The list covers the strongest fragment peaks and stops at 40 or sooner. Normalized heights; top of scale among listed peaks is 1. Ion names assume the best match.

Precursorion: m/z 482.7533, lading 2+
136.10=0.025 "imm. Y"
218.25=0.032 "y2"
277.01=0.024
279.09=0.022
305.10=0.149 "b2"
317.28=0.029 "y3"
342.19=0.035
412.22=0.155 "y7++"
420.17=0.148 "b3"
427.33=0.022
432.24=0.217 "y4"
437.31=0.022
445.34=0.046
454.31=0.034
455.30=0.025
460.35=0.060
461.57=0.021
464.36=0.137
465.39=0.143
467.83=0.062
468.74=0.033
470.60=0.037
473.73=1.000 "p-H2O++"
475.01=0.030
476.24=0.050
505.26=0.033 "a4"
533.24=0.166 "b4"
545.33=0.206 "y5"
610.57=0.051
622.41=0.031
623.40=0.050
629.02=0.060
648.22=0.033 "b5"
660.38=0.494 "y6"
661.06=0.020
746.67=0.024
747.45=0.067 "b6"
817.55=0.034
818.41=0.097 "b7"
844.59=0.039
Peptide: [Formyl]-LYDIDVAK [0.85]
Mods: formylation on the N-terminus
Elemental formula: C44H69N9O15
Mass error: +0.8 ppm
Intensity explained: 72%
Bonds covered: 7 of 7
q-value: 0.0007
Taxon: Homo sapiens
Measured neutral mass: 963.492 Da
Order taken from the database: none

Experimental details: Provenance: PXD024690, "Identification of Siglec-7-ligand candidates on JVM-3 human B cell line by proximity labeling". Biological source: Homo sapiens. The sample: strain: JVM-3; material: cells; treatment: Siglec-7-Fc bait; extract: streptavidin pull-down of proximity-biotinylated proteins. Protease used: trypsin. The fragmentation method was CID, and the measurements were made on LTQ Orbitrap Elite. Fragment m/z values are accurate only to about 0.5.